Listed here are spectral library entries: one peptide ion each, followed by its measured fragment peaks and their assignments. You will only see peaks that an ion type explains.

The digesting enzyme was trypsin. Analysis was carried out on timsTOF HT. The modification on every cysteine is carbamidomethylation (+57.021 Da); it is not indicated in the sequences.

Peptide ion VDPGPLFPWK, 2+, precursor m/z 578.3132
316.168:6 = y2-NH3
412.237:5 = y3-H2O
430.248:32 = y3
690.393:5 = y5
787.457:38 = y6
844.472:33 = y7
941.528:100 = y8
Posterior probability: 0.99

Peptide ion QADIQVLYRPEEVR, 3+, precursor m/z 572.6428
274.187:7 = y2
297.117:5 = b3-H2O
411.186:9 = b4-NH3
428.215:3 = b4
538.266:3 = b5-H2O
539.251:4 = b5-NH3
629.327:18 = y5
638.318:4 = b6-NH3
701.401:24 = y11++
712.861:8 = b12-H2O++
750.417:3 = b7-H2O
768.408:4 = y6-NH3
785.429:8 = y6
931.460:13 = y7-NH3
948.487:9 = y7
1061.578:47 = y8
1160.645:74 = y9
1288.705:100 = y10
1384.769:3 = y11-NH3
1516.817:94 = y12
1587.858:40 = y13
Posterior probability: 0.99

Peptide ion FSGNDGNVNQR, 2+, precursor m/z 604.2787
274.119:4 = b3-H2O
303.177:6 = y2
374.131:12 = internal SGND
406.172:7 = b4
417.220:46 = y3
478.712:9 = y9-NH3++
487.228:10 = y9++
504.168:3 = b5-NH3
516.289:32 = y4
521.197:16 = b5
530.742:25 = y10++
595.759:7 = parent-NH3++
630.333:26 = y5
670.323:7 = y6-NH3
687.355:65 = y6
773.325:4 = b8-H2O
774.308:3 = b8-NH3
791.332:5 = b8
802.382:54 = y7
916.428:29 = y8
956.418:14 = y9-NH3
973.445:61 = y9
1042.459:15 = y10-H2O
1043.450:13 = y10-NH3
1060.479:17 = y10
1207.548:100 = parent
Posterior probability: 0.99